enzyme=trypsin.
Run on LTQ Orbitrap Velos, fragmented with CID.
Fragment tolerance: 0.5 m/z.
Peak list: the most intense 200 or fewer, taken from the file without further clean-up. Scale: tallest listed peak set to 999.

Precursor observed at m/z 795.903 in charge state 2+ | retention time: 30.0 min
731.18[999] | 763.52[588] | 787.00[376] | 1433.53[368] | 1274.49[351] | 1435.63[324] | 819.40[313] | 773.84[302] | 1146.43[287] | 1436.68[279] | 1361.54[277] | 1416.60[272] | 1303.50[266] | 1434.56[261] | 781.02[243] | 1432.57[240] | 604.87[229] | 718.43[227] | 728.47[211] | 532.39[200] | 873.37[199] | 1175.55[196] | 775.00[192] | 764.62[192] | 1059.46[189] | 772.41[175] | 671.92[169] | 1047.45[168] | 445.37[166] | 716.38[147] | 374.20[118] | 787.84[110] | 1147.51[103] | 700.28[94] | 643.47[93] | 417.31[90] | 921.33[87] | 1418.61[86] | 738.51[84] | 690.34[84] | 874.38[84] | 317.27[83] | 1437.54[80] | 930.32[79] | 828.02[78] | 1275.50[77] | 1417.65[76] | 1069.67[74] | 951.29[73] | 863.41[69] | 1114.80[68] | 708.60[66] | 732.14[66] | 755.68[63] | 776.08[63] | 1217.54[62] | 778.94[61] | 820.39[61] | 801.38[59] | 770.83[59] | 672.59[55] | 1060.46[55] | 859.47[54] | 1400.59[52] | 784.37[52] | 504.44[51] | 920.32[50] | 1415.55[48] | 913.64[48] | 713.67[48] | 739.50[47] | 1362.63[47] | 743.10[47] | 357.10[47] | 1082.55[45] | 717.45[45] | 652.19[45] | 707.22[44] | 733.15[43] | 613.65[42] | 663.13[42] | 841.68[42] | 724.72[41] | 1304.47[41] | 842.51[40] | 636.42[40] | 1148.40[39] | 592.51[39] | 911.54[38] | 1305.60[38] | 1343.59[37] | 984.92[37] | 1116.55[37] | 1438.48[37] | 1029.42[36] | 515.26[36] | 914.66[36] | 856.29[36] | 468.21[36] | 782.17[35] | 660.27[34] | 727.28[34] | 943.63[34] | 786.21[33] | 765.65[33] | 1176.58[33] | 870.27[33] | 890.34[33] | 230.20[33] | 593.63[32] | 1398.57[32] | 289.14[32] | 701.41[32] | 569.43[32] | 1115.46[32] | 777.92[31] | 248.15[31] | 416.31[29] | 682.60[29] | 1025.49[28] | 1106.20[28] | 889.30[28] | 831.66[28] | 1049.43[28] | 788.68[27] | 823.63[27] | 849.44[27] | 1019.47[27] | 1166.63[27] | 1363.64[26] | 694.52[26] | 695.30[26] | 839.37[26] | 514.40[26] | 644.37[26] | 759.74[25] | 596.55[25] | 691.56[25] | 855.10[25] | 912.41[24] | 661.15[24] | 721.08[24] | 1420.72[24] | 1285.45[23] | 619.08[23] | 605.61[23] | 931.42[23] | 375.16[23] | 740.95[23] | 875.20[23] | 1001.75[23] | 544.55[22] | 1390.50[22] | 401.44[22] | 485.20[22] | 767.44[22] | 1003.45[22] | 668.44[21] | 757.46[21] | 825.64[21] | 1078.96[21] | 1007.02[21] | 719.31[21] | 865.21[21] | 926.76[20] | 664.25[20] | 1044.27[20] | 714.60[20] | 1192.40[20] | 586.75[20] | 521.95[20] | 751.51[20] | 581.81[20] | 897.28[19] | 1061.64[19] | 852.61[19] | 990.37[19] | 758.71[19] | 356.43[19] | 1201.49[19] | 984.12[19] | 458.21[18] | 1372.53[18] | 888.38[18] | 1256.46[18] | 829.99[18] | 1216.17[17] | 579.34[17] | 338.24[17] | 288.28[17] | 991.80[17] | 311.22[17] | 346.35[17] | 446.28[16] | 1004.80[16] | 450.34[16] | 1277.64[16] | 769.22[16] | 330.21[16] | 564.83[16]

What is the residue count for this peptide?
A total of 11 residues.

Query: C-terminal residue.
Arginine, written R.

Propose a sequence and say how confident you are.
[+229.1629]-SGASWTC[+125.0477]QQLR (confidence 99%)

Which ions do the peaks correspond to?
289.14 (a1) | 317.27 (b1) | 374.20 (b2) | 375.16 (b2 M+1) | 416.31 (y3) | 417.31 (a3) | 445.37 (b3) | 446.28 (b3 M+1) | 532.39 (b4) | 690.34 (a5) | 700.28 (b5-H2O) | 701.41 (b5-H2O M+1) | 718.43 (b5) | 719.31 (b5 M+1) | 772.41 (y5) | 787.00 (parent-H2O++) | 801.38 (b6-H2O) | 819.40 (b6) | 820.39 (b6 M+1) | 873.37 (y6) | 874.38 (y6 M+1) | 1029.42 (b7-H2O) | 1047.45 (b7) | 1059.46 (y7) | 1060.46 (y7 M+1) | 1146.43 (y8) | 1147.51 (y8 M+1) | 1175.55 (b8) | 1176.58 (b8 M+1) | 1217.54 (y9) | 1274.49 (y10) | 1275.50 (y10 M+1) | 1303.50 (b9) | 1304.47 (b9 M+1) | 1416.60 (b10) | 1417.65 (b10 M+1)